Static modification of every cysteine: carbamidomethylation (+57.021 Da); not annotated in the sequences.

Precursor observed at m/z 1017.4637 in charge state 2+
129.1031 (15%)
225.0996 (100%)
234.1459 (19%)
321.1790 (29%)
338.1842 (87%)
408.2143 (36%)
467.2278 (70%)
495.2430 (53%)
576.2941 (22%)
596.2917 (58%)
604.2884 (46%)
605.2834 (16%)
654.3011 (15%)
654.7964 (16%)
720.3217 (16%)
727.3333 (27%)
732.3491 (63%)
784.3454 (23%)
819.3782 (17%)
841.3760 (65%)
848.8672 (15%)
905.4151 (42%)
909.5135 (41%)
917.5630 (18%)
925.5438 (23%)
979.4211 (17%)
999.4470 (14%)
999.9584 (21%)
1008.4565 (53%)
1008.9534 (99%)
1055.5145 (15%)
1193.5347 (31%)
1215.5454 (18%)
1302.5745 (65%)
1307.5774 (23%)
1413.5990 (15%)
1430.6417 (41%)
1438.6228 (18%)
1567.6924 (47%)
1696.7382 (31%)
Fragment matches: y2 +SK (234.1459) | y3 +S (321.1790) | y4 +S (408.2143) | y5 +S (495.2430) | y6 +T (596.2917) | y7 +M (727.3333) | y8 +N (841.3760) | y10 +TI (1055.5145) | y11 +C (1215.5454) | y12 +S (1302.5745) | y13 +Q (1430.6417) | y14 +H (1567.6924) | y14++ (784.3454) | y15 +E (1696.7382) | y15++ (848.8672) | y16++ +L (905.4151) | b2 +SH (225.0996) | b3 +L (338.1842) | b4 +E (467.2278) | b5 +H (604.2884) | b6 +Q (732.3491) | b7 +S (819.3782) | b8 +C (979.4211) | b10 +TI (1193.5347) | b11 +N (1307.5774) | b11++ (654.3011) | b12 +M (1438.6228) | y1-H2O (129.1031) | y13-NH3 (1413.5990) | a5 (576.2941) | prec-H2O++ (1008.4565) | prec-NH3++ (1008.9534)
Sequence: SHLEHQSCTINMTSSSSK, 0.99
Chemical formula: C80H132N26O32S2
Monoisotopic mass: 2032.8942 Da
Intensity explained: 89%
Backbone bonds with an ion: 14 of 17
Taxon: Homo sapiens
Measured neutral mass: 2032.913 Da

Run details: The sample comes from Homo sapiens. Sample details: extract: whole proteome; method: triplex SILAC (light/medium/heavy), basic reversed-phase fractionation, Q Exactive; silac mix: light DMSO, medium lenalidomide 1 uM, heavy lenalidomide 10 uM; fraction: 19. Proteolytic enzyme: trypsin. Fragmentation technique: HCD.